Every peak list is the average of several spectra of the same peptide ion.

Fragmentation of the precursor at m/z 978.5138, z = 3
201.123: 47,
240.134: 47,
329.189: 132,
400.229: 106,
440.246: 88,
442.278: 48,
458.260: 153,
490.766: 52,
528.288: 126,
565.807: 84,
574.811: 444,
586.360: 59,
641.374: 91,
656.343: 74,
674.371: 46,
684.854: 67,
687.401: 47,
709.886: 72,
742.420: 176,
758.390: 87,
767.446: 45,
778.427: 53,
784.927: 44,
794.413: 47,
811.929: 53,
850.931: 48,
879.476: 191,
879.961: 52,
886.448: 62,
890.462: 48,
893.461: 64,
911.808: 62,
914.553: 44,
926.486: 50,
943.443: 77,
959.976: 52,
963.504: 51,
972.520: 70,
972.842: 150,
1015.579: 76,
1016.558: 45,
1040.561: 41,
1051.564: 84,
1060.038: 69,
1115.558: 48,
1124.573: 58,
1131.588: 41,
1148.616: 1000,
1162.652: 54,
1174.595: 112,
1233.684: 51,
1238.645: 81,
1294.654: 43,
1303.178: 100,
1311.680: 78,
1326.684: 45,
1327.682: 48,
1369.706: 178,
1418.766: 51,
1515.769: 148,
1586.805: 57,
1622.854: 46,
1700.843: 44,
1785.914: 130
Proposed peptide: SLKEKTQSLFANAFGYPATHTIQAPGR
Assignment confidence: confident
Runners-up: n/a
Formula: C132H205N37O39
Theoretical neutral mass: 2932.5195 Da
Share of listed intensity explained: 84%
Bond coverage: 21 of 26
Source protein: Galactokinase (galK, P0A6T3)
Location: 2-28
Organism: Escherichia coli
Order taken from the database: S1-L2, K3-E4, S8-L9, P25-R27
Peaks accounted for: y11 = 1148.616, y11(2+) = 574.811, y8 = 879.476, y7 = 742.420, b4 = 458.260, prec-NH3(3+) = 972.842, y14 = 1515.769, y3 = 329.189, b16 = 1785.914, y5 = 528.288, y22(2+) = 1174.595, y4 = 400.229, b24(2+) = 1303.178, y6 = 641.374, y8(2+) = 440.246, y14(2+) = 758.390, y10 = 1051.564, y11-H2O(2+) = 565.807, y23(2+) = 1238.645, y12 = 1311.680, b9 = 1015.579, y12(2+) = 656.343, b13(2+) = 709.886, prec-H2O(3+) = 972.520, y20(2+) = 1060.038, y13(2+) = 684.854, b16(2+) = 893.461, y25(3+) = 911.808, y17(2+) = 886.448, b5 = 586.360, y15 = 1586.805, b10 = 1162.652, b15(2+) = 811.929, y18(2+) = 959.976, y9(2+) = 490.766, b13 = 1418.766, b11 = 1233.684, y9-NH3 = 963.504, y16(2+) = 850.931, y21-NH3(2+) = 1115.558, b2 = 201.123, b6 = 687.401, b15 = 1622.854, b12(2+) = 674.371, y16 = 1700.843, y12-NH3 = 1294.654, y11-NH3 = 1131.588

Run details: Taxonomy: Escherichia coli. Which fragmentation method? HCD.